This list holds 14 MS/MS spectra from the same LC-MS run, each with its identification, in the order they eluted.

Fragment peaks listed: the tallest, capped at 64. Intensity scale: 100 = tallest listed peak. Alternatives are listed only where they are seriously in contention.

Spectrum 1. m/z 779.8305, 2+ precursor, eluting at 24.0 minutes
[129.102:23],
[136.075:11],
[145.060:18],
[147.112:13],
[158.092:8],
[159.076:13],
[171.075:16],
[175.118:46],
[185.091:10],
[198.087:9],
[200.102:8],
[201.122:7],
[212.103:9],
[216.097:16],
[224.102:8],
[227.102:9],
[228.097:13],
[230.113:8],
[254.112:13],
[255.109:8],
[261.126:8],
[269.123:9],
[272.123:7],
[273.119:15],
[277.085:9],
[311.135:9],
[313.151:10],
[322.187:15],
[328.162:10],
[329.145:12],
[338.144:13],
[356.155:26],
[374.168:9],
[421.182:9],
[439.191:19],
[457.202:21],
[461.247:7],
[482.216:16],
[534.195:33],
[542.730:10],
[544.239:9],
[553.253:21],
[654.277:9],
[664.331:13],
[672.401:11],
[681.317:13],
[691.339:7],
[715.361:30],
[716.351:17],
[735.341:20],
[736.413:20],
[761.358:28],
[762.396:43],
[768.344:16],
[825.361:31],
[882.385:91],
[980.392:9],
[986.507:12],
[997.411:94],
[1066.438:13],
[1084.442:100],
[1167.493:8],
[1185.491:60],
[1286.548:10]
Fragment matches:
  175.118 y1 +R
  322.187 y2 +F
  482.216 y3 +C[+57.0215]
  553.253 y4 +A
  681.317 y5 +Q
  768.344 y6 +S
  825.361 y7 +G
  882.385 y8 +G
  997.411 y9 +D
  1084.442 y10 +S
  542.730 y10^2
  1185.491 y11 +T
  1286.548 y12 +T
  145.060 b2 +SG
  216.097 b3 +A
  273.119 b4 +G
  374.168 b5 +T
  158.092 y1-NH3
  980.392 y9-NH3
  1066.438 y10-H2O
  198.087 b3-H2O
  255.109 b4-H2O
  356.155 b5-H2O
  457.202 b6-H2O
  544.239 b7-H2O
  159.076 int(GT)
  200.102 int(QA)
  212.103 int(AGT-H2O)
  230.113 int(AGT)
Possible peptides:
  SGAGTTSDGGSQAC[+57.0215]FR - secure, 99%

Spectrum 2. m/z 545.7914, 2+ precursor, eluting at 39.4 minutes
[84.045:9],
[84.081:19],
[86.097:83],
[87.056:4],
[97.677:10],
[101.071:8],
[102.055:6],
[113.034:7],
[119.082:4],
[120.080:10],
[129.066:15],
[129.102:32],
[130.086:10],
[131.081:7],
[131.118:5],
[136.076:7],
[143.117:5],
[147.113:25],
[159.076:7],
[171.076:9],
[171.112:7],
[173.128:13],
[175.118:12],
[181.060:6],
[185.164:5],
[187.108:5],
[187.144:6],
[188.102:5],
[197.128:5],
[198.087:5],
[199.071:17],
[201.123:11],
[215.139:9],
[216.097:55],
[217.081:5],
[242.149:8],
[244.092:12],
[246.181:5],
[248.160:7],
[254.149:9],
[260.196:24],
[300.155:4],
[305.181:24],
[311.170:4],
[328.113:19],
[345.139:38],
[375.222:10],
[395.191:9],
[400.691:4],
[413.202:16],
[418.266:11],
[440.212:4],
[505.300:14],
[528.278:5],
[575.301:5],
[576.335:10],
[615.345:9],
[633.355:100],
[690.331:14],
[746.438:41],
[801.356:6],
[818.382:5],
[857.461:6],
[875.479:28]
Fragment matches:
  147.113 y1 +K
  248.160 y2 +T
  305.181 y3 +G
  418.266 y4 +I
  505.300 y5 +S
  576.335 y6 +A
  633.355 y7 +G
  746.438 y8 +L
  875.479 y9 +E
  216.097 b2 +TN
  345.139 b3 +E
  129.102 y1-H2O
  130.086 y1-NH3
  615.345 y7-H2O
  198.087 b2-H2O
  199.071 b2-NH3
  328.113 b3-NH3
  440.212 b4-H2O
  188.102 a2
  101.071 int(GA-CO)
  129.066 int(GA)
  131.081 int(AS-CO)
  143.117 int(LG-CO)
  159.076 int(AS)
  171.112 int(LG)
  173.128 int(SI-CO)
  201.123 int(SI)
  242.149 int(LGA)
  244.092 int(NE)
  300.155 int(ELG)
  84.045 imm(E-H2O)
  84.081 imm(K-NH3)
  86.097 imm(L/I)
  87.056 imm(N)
  102.055 imm(E)
Possible peptides:
  TNELGASIGTK - secure, 99%

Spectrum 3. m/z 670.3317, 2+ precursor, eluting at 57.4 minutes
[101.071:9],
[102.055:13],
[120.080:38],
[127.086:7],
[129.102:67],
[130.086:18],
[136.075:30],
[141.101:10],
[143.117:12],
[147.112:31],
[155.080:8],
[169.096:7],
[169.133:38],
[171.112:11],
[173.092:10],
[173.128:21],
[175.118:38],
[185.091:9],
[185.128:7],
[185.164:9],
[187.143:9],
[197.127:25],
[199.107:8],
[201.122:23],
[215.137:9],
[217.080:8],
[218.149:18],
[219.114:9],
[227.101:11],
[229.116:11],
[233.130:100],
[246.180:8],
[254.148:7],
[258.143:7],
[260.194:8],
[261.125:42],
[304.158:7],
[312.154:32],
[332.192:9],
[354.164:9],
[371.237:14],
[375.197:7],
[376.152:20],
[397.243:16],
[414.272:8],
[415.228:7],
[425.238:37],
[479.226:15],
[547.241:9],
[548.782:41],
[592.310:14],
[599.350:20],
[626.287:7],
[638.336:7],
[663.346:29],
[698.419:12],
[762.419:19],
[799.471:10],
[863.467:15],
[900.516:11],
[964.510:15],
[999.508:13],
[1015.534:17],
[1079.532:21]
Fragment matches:
  147.112 y1 +K
  218.149 y2 +A
  332.192 y3 +N
  479.226 y4 +M[+15.9949]
  592.310 y5 +L
  663.346 y6 +A
  762.419 y7 +V
  863.467 y8 +T
  964.510 y9 +T
  1079.532 y10 +D
  261.125 b2 +M[+15.9949]L
  376.152 b3 +D
  129.102 y1-H2O
  130.086 y1-NH3
  201.122 y2-NH3
  415.228 y4-CH4SO
  599.350 y6-CH4SO
  698.419 y7-CH4SO
  900.516 y9-CH4SO
  1015.534 y10-CH4SO
  197.127 b2-CH4SO
  312.154 b3-CH4SO
  233.130 a2
  638.336 parent-CH4SO^2
Possible peptides:
  M[+15.9949]LDTTVALM[+15.9949]NAK - secure, 99%

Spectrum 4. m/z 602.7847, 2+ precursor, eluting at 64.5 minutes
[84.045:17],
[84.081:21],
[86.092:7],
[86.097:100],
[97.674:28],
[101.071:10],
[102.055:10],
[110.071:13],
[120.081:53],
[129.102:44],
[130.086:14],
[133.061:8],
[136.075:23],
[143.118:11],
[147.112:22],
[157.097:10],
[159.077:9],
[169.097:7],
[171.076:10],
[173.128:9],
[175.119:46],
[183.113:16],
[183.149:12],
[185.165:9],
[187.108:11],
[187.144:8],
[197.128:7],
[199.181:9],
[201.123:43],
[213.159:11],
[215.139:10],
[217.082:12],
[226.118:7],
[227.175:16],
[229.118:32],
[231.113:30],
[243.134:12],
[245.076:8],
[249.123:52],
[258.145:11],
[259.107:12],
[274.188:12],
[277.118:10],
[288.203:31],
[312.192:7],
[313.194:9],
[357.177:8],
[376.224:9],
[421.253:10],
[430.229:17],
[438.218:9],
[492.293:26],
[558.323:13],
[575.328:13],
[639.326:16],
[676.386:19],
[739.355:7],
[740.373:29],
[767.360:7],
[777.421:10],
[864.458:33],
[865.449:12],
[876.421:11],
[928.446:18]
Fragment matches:
  175.119 y1 +R
  274.188 y2 +V
  421.253 y3 +F
  492.293 y4 +A
  639.326 y5 +M[+15.9949]
  740.373 y6 +T
  928.446 y8 +ST
  277.118 b2 +EF
  575.328 y5-CH4SO
  777.421 y7-CH4SO
  864.458 y8-CH4SO
  259.107 b2-H2O
  102.055 a1
  249.123 a2
  84.045 imm(E-H2O)
  120.081 imm(F)
Possible peptides:
  EFSTTM[+15.9949]AFVR - secure, 99%

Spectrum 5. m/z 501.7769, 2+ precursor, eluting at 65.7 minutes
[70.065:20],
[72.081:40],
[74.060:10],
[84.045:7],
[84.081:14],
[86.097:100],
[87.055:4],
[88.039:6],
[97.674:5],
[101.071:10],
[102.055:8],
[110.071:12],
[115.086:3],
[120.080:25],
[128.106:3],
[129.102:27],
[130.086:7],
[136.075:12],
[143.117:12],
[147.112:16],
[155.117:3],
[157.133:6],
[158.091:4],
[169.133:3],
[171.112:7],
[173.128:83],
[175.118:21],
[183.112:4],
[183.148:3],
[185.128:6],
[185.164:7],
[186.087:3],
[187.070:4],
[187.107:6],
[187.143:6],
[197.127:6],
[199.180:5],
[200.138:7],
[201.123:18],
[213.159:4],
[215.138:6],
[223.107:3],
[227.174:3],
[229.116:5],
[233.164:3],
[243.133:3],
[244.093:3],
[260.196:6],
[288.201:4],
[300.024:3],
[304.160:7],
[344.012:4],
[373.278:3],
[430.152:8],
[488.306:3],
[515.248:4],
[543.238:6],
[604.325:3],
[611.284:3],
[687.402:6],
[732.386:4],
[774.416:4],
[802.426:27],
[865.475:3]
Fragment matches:
  147.112 y1 +K
  260.196 y2 +L
  373.278 y3 +L
  488.306 y4 +D
  687.402 y6 +AQ
  802.426 y7 +D
  201.123 b2 +TV
  515.248 b5 +DAQ
  129.102 y1-H2O
  130.086 y1-NH3
  183.112 b2-H2O
  74.060 a1
  173.128 a2
  187.070 int(DA)
  199.180 int(LL-CO)
  227.174 int(LL)
  229.116 int(DL)
  244.093 int(QD)
  430.152 int(DAQD)
  72.081 imm(V)
  84.045 imm(Q-NH3)
  84.081 imm(K-NH3)
  86.097 imm(L/I)
  88.039 imm(D)
  101.071 imm(Q)
Possible peptides:
  TVDAQDLLK - secure, 99%

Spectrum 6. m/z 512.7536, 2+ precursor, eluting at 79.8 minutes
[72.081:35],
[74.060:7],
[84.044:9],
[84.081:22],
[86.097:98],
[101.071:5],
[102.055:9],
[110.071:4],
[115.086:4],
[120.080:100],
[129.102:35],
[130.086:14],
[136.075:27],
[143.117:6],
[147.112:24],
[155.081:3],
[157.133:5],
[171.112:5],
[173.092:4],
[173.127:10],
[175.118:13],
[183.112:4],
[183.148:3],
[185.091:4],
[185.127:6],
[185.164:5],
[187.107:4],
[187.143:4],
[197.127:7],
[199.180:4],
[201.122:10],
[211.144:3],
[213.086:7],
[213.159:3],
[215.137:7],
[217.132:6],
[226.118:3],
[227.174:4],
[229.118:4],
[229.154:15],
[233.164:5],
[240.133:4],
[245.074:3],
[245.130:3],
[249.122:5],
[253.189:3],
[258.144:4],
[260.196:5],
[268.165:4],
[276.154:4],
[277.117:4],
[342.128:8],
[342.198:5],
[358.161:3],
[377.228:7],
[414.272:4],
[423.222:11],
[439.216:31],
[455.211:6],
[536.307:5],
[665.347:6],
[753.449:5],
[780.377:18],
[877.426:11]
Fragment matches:
  147.112 y1 +K
  276.154 y2 +E
  423.222 y3 +F
  536.307 y4 +I
  665.347 y5 +E
  780.377 y6 +D
  877.426 y7 +P
  439.216 y7^2
  245.130 b2 +FP
  129.102 y1-H2O
  130.086 y1-NH3
  258.144 y2-H2O
  217.132 a2
  185.091 int(PD-CO)
  213.086 int(PD)
  245.074 int(DE)
  249.122 int(FE-CO)
  277.117 int(FE)
  342.128 int(PDE)
  358.161 int(DEI)
  455.211 int(PDEI)
  84.044 imm(E-H2O)
  84.081 imm(K-NH3)
  86.097 imm(L/I)
  102.055 imm(E)
  120.080 imm(F)
Possible peptides:
  FPDEIFEK - secure, 99%

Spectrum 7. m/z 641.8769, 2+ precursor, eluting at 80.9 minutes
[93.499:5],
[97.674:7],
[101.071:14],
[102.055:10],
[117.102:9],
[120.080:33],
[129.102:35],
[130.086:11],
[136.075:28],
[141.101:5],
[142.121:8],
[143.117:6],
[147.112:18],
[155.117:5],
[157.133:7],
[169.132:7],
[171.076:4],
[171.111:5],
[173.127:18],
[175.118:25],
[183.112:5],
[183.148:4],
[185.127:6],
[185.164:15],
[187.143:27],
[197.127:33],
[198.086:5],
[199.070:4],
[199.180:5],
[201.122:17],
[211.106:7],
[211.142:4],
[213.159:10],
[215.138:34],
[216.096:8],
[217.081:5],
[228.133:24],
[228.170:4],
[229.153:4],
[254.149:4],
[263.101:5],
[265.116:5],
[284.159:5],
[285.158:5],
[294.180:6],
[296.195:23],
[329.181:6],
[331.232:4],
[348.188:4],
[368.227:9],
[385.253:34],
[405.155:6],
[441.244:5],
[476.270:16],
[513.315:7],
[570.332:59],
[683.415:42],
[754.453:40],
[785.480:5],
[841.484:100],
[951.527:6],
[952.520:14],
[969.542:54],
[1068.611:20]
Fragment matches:
  175.118 y1 +R
  385.253 y3 +PL
  513.315 y4 +Q
  570.332 y5 +G
  683.415 y6 +L
  754.453 y7 +A
  841.484 y8 +S
  969.542 y9 +Q
  1068.611 y10 +V
  215.138 b2 +LT
  368.227 y3-NH3
  951.527 y9-H2O
  952.520 y9-NH3
  476.270 y9-H2O^2
  197.127 b2-H2O
  296.195 b3-H2O
  187.143 a2
  143.117 int(LG-CO)
  157.133 int(AL-CO)
  171.111 int(LG)
  173.127 int(TV-CO)
  183.112 int(TV-H2O)
  183.148 int(PL-CO)
  185.127 int(AL)
  198.086 int(QS-H2O)
  201.122 int(TV)
  211.142 int(PL)
  216.096 int(QS)
  228.133 int(VQ)
  329.181 int(TVQ)
  101.071 imm(Q)
Possible peptides:
  LTVQSALGQPLR - secure, 99%

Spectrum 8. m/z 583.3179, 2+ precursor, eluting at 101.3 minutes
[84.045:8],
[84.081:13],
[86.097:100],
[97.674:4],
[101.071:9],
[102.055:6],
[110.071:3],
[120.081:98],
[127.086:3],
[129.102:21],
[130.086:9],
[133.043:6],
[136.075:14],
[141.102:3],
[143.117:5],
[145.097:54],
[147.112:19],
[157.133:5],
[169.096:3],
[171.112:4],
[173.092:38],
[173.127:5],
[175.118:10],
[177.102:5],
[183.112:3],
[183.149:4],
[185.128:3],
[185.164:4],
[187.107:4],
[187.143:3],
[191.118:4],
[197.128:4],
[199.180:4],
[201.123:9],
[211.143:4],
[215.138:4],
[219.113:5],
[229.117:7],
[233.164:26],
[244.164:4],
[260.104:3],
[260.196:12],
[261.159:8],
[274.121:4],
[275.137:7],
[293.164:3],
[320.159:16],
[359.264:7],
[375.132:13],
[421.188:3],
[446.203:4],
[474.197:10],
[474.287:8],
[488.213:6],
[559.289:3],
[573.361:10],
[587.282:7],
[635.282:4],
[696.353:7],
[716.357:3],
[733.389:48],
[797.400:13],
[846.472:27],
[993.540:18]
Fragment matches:
  147.112 y1 +K
  260.196 y2 +L
  359.264 y3 +V
  474.287 y4 +D
  573.361 y5 +V
  733.389 y6 +C[+57.0215]
  846.472 y7 +L
  993.540 y8 +F
  173.092 b2 +TA
  320.159 b3 +F
  129.102 y1-H2O
  130.086 y1-NH3
  716.357 y6-NH3
  145.097 a2
  191.118 int(AF-CO)
  219.113 int(AF)
  233.164 int(FL-CO)
  260.104 int(C[+57.0215]V)
  261.159 int(FL)
  274.121 int(LC[+57.0215])
  375.132 int(C[+57.0215]VD)
  421.188 int(FLC[+57.0215])
  474.197 int(C[+57.0215]VDV)
  488.213 int(LC[+57.0215]VD)
  84.081 imm(K-NH3)
  86.097 imm(L/I)
  120.081 imm(F)
  133.043 imm(C(cam))
Possible peptides:
  TAFLC[+57.0215]VDVLK - secure, 99%

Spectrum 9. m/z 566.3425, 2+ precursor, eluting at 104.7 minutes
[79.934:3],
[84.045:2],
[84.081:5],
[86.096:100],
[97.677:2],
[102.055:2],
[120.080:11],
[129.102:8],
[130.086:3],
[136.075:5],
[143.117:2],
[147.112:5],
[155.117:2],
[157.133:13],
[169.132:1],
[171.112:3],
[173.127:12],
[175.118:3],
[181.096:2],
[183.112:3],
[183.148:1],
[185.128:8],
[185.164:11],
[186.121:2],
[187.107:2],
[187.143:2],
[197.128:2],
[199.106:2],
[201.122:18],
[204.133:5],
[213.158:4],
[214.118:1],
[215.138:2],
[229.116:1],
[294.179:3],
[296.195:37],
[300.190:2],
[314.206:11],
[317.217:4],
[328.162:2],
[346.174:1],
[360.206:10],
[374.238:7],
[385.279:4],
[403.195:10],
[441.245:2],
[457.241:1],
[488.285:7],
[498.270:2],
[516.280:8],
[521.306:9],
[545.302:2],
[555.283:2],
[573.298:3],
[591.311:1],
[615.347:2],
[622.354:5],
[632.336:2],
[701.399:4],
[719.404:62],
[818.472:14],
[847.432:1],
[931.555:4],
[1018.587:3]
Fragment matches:
  147.112 y1 +K
  204.133 y2 +G
  317.217 y3 +I
  374.238 y4 +G
  521.306 y5 +F
  622.354 y6 +T
  719.404 y7 +P
  360.206 y7^2
  818.472 y8 +V
  931.555 y9 +I
  1018.587 y10 +S
  201.122 b2 +LS
  314.206 b3 +I
  129.102 y1-H2O
  130.086 y1-NH3
  186.121 y2-H2O
  187.107 y2-NH3
  300.190 y3-NH3
  701.399 y7-H2O
  183.112 b2-H2O
  296.195 b3-H2O
  173.127 a2
  143.117 int(GI-CO)
  169.132 int(VP-CO)
  171.112 int(GI)
  181.096 int(PT-H2O)
  185.164 int(IV-CO)
  197.128 int(VP)
  199.106 int(PT)
  213.158 int(IV)
  328.162 int(PTF-H2O)
  346.174 int(PTF)
  403.195 int(PTFG)
  516.280 int(PTFGI)
  573.298 int(PTFGIG)
  84.081 imm(K-NH3)
  86.096 imm(L/I)
  120.080 imm(F)
Possible peptides:
  LSIVPTFGIGK - secure, 99%

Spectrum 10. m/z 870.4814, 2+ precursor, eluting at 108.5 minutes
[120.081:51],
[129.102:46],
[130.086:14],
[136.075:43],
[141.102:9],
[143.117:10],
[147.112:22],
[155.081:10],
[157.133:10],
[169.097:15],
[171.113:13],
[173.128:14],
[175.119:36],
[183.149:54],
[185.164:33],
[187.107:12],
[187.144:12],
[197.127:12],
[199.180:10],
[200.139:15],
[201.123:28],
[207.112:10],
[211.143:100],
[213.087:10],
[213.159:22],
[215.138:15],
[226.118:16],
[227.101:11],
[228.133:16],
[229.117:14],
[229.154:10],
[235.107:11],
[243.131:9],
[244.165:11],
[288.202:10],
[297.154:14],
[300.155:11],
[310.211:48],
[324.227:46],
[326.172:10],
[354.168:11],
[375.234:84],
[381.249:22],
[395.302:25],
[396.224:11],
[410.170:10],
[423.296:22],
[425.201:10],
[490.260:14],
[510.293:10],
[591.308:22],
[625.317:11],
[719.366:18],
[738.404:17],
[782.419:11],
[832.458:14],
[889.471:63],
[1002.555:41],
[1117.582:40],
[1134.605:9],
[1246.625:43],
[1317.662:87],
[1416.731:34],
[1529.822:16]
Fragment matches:
  175.119 y1 +R
  288.202 y2 +L
  375.234 y3 +S
  490.260 y4 +D
  591.308 y5 +T
  719.366 y6 +Q
  832.458 y7 +L
  889.471 y8 +G
  1002.555 y9 +L
  1117.582 y10 +D
  1246.625 y11 +E
  1317.662 y12 +A
  1416.731 y13 +V
  1529.822 y14 +L
  211.143 b2 +LP
  324.227 b3 +L
  423.296 b4 +V
  738.404 b7 +AED
  183.149 a2
  395.302 a4
  143.117 int(VA-CO)
  171.113 int(VA)
  173.128 int(SL-CO)
  185.164 int(LV-CO)
  201.123 int(SL)
  213.159 int(LV)
  229.117 int(DL)
  300.155 int(VAE)
  310.211 int(PLV)
  381.249 int(PLVA)
  510.293 int(PLVAE)
  625.317 int(PLVAED)
Possible peptides:
  LPLVAEDLGLQTDSLR - secure, 99%

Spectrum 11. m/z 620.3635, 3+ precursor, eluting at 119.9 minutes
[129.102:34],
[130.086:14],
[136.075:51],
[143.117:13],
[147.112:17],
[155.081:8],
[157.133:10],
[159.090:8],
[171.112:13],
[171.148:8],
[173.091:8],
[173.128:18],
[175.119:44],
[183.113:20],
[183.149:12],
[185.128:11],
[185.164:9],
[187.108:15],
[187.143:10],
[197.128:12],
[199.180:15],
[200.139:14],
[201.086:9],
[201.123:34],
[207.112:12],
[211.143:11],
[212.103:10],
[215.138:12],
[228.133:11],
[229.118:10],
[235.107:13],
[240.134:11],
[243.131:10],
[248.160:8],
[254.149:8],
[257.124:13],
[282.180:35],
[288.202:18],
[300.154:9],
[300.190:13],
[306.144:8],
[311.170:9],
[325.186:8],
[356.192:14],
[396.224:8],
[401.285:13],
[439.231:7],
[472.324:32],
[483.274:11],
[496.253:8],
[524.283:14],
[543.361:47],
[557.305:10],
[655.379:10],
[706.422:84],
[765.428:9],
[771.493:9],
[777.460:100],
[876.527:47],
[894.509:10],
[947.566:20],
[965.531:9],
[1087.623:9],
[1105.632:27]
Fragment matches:
  175.119 y1 +R
  288.202 y2 +I
  401.285 y3 +L
  472.324 y4 +A
  543.361 y5 +A
  706.422 y6 +Y
  777.460 y7 +A
  876.527 y8 +V
  947.566 y9 +A
  1105.632 y11 +GT
  201.123 b2 +IS
  300.190 b3 +V
  655.379 b8
  1087.623 y11-H2O
  183.113 b2-H2O
  282.180 b3-H2O
  894.509 b11-H2O
  965.531 b12-H2O
  173.128 a2
  143.117 int(AV-CO)
  155.081 int(TA-H2O)
  157.133 int(AL-CO)
  171.112 int(AV)
  173.091 int(TA)
  185.128 int(AL)
  187.108 int(SV)
  207.112 int(AY-CO)
  228.133 int(VGA)
  235.107 int(AY)
  257.124 int(GAGA)
  306.144 int(AYA)
  136.075 imm(Y)
Possible peptides:
  ISVVGAGAVGTAVAYAALIR - secure, 99%

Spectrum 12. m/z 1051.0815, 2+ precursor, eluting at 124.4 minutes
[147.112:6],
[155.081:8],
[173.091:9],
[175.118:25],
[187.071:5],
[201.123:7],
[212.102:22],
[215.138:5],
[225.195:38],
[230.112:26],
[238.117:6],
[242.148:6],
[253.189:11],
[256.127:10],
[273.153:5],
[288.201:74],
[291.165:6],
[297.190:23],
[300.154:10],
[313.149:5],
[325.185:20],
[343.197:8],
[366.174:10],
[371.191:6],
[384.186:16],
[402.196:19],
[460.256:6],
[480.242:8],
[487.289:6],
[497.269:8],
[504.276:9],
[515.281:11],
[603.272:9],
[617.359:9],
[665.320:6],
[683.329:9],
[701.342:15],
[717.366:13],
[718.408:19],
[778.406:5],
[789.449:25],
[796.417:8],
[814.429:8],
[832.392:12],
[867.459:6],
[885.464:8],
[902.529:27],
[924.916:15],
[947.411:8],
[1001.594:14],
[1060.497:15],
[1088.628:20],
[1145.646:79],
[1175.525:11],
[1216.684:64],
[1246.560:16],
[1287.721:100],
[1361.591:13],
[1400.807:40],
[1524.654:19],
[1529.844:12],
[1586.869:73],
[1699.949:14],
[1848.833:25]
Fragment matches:
  175.118 y1 +R
  288.201 y2 +I
  504.276 y4 +TD
  617.359 y5 +I
  718.408 y6 +T
  789.449 y7 +A
  902.529 y8 +L
  1001.594 y9 +V
  1088.628 y10 +S
  1145.646 y11 +G
  1216.684 y12 +A
  1287.721 y13 +A
  1400.807 y14 +I
  1529.844 y15 +E
  1586.869 y16 +G
  1699.949 y17 +I
  173.091 b2 +AT
  402.196 b4 +TQ
  515.281 b5 +I
  701.342 b7 +GE
  814.429 b8 +I
  885.464 b9 +A
  155.081 b2-H2O
  256.127 b3-H2O
  384.186 b4-H2O
  497.269 b5-H2O
  683.329 b7-H2O
  796.417 b8-H2O
  867.459 b9-H2O
  187.071 int(GE)
  212.102 int(TQ-H2O)
  215.138 int(TI)
  230.112 int(TQ)
  242.148 int(QI)
  300.154 int(IGE)
  325.185 int(TQI-H2O)
  343.197 int(TQI)
  371.191 int(GEIA)
Possible peptides:
  ATTQIGEIAAGSVLATITDIR - secure, 99%

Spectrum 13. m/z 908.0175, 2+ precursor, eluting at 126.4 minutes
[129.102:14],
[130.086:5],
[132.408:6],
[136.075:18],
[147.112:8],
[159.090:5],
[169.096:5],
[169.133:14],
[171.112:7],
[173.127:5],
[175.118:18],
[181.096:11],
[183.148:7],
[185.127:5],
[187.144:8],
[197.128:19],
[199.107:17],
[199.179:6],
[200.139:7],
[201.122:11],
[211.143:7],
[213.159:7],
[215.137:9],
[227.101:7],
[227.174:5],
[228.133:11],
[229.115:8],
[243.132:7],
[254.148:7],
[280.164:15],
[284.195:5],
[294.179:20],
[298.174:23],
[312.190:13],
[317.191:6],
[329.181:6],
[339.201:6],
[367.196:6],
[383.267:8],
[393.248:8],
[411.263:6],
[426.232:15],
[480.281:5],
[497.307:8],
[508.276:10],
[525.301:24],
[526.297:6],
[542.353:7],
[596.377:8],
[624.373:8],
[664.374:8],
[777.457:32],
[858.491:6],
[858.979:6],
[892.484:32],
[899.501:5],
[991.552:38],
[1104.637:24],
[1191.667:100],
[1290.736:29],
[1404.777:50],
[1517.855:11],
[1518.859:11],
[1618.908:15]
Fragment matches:
  175.118 y1 +R
  317.191 y3 +AA
  664.374 y6 +SFI
  777.457 y7 +L
  892.484 y8 +D
  991.552 y9 +V
  1104.637 y10 +L
  1191.667 y11 +S
  1290.736 y12 +V
  1404.777 y13 +N
  1517.855 y14 +I
  1618.908 y15 +T
  858.491 y16^2 +P
  197.128 b2 +VP
  298.174 b3 +T
  411.263 b4 +I
  525.301 b5 +N
  624.373 b6 +V
  280.164 b3-H2O
  393.248 b4-H2O
  508.276 b5-NH3
  169.133 a2
  383.267 a4
  497.307 a5
  596.377 a6
  899.501 parent-NH3^2
  171.112 int(PT-CO)
  173.127 int(SL-CO)
  181.096 int(PT-H2O)
  185.127 int(IA)
  187.144 int(TI-CO)
  199.107 int(PT)
  200.139 int(IN-CO)
  201.122 int(SL)
  213.159 int(LV)
  215.137 int(TI)
  228.133 int(IN)
  229.115 int(DL)
  294.179 int(PTI-H2O)
  312.190 int(PTI)
  329.181 int(TIN)
  426.232 int(PTIN)
  1518.859 y14 iso1
Possible peptides:
  VPTINVSLVDLSFIAAR - probable, 90%

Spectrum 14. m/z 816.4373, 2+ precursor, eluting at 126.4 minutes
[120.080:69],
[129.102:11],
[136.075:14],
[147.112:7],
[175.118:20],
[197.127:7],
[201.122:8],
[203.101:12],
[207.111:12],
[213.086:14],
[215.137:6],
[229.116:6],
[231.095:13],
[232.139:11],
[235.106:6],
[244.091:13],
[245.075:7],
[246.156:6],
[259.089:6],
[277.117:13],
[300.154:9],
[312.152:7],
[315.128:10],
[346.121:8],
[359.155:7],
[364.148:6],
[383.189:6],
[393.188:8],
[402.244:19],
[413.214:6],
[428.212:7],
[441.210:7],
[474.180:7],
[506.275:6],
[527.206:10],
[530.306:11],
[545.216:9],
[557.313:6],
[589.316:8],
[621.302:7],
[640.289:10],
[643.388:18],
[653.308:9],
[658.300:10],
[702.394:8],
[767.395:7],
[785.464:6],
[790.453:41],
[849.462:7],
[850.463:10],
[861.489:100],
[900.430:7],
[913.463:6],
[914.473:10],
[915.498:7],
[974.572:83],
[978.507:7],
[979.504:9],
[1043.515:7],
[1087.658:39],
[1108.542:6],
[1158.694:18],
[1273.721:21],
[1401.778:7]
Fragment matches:
  175.118 y1 +R
  232.139 y2 +G
  402.244 y4 +GL
  530.306 y5 +Q
  643.388 y6 +L
  790.453 y7 +F
  861.489 y8 +A
  974.572 y9 +I
  1087.658 y10 +L
  1158.694 y11 +A
  1273.721 y12 +D
  1401.778 y13 +Q
  231.095 b2 +TE
  359.155 b3 +Q
  474.180 b4 +D
  545.216 b5 +A
  658.300 b6 +L
  213.086 b2-H2O
  527.206 b5-H2O
  640.289 b6-H2O
  203.101 a2
  244.091 int(QD)
  300.154 int(DAL)
  315.128 int(QDA)
  428.212 int(QDAL)
  120.080 imm(F)
Possible peptides:
  TEQDALIAFLQGLGR - secure, 99%

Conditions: Enzyme used for proteolysis: trypsin. Mass spectrometer Q Exactive Plus, fragmentation HCD.